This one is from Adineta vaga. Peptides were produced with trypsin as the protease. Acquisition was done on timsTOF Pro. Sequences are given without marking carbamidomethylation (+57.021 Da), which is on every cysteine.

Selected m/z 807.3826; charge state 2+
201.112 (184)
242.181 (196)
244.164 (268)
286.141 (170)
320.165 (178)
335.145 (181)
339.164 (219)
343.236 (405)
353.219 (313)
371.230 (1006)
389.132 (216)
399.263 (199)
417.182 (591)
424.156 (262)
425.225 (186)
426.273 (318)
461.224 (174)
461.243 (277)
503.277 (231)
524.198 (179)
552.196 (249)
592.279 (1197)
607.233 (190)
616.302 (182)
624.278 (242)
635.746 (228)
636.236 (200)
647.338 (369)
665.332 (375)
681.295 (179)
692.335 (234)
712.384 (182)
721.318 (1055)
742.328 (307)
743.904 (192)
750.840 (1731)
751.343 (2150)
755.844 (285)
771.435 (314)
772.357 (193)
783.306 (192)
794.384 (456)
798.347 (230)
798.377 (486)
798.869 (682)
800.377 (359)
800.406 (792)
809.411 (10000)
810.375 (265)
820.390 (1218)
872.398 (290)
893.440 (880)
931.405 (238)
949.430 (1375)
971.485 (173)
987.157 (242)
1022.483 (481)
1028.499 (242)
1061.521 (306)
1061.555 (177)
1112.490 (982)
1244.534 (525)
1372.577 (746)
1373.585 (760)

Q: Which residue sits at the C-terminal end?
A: The residue is lysine (K).

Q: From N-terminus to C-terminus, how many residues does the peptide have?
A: 13 residues.

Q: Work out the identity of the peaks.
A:
m/z 461.243: y4
m/z 592.279: y5
m/z 721.318: y6
m/z 820.390: y7
m/z 949.430: y8
m/z 1112.490: y9
m/z 1372.577: y11
m/z 750.840: y12++
m/z 371.230: b3
m/z 665.332: b5
m/z 794.384: b6
m/z 893.440: b7
m/z 1022.483: b8
m/z 931.405: y8-H2O
m/z 742.328: y12-NH3++
m/z 353.219: b3-H2O
m/z 343.236: a3
m/z 798.377: parent-H2O++
m/z 798.869: parent-NH3++
m/z 424.156: internal-EMY
m/z 751.343: y12++ iso1
m/z 1373.585: y11 iso1

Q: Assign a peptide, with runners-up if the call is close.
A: IKEMYEVEMNEAK - 99%

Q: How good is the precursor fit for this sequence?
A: Compared with the calculated m/z (807.3811), the error amounts to +1.8 ppm.